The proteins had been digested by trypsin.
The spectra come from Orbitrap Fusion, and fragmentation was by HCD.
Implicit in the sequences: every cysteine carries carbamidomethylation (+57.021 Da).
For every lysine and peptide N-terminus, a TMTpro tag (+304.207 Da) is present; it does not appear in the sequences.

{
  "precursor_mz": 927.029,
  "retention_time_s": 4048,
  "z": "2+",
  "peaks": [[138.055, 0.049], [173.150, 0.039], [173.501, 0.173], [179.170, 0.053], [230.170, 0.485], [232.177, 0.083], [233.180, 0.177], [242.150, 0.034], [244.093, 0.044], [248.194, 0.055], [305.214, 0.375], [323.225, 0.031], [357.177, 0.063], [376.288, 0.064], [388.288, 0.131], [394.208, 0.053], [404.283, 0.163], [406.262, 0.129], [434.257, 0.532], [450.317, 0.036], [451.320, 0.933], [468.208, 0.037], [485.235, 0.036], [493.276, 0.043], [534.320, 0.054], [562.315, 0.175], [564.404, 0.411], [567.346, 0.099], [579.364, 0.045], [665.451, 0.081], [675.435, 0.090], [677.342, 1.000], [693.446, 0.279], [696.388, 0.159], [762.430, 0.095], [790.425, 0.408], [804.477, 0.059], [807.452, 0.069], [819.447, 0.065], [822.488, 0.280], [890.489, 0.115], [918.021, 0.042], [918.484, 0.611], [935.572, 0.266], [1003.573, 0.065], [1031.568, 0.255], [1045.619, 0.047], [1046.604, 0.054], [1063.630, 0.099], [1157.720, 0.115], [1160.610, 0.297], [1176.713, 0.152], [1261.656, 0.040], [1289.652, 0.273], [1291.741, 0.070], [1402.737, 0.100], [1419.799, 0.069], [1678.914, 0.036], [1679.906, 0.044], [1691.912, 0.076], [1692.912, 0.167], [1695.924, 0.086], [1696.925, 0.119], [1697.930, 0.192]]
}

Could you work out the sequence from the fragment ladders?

The precursor ion (m/z 927.029, charge 2+) has a neutral mass of 1852.043 Da.

y ions, from the C-terminus, starting at water plus a proton (19.018):
y1 451.320: +432.302 = K(+304.21)
y2 564.404: +113.084 = L/I
y3 693.446: +129.042 = E
y4 822.488: +129.042 = E
y5 935.572: +113.084 = L/I
y6 1063.630: +128.058 = Q
y7 1176.713: +113.083 = L/I
y8 1291.741: +115.028 = D
y9 1419.799: +128.058 = Q
Last y ion to whole peptide (MH+): 433.25 = E with the terminal +304.21

b-ion ladder, read starting at the N-terminus, from a single proton (1.007):
b1 434.257: +433.250 = E with the terminal +304.21
b2 562.315: +128.058 = Q
b3 677.342: +115.027 = D
b4 790.425: +113.083 = L/I
b5 918.484: +128.059 = Q
b6 1031.568: +113.084 = L/I
b7 1160.610: +129.042 = E
b8 1289.652: +129.042 = E
b9 1402.737: +113.085 = L/I
Final b -> MH+ less water: 432.30 = K(+304.21)

The peptide EQDLQLEELK is the match, with a theoretical mass of 1852.044 Da. Telling L from I takes more than these masses.

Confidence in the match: 99%
Fragment assignments: internal-LQ = 242.15; internal-QD = 244.09; tag ion = 305.21; internal-QDL = 357.18; a1 = 406.26; b1 = 434.26; y1 = 451.32; internal-QDLQ = 485.24; a2 = 534.32; b2 = 562.32; y2 = 564.40; y3-H2O = 675.44; b3 = 677.34; y3 = 693.45; a4 = 762.43; b4 = 790.43; y4-H2O = 804.48; y4 = 822.49; a5 = 890.49; p-H2O^2 = 918.02; b5 = 918.48; y5 = 935.57; a6 = 1003.57; b6 = 1031.57; y6-H2O = 1045.62; y6-NH3 = 1046.60; y6 = 1063.63; b7 = 1160.61; y7 = 1176.71; a8 = 1261.66; b8 = 1289.65; y8 = 1291.74; b9 = 1402.74; y9 = 1419.80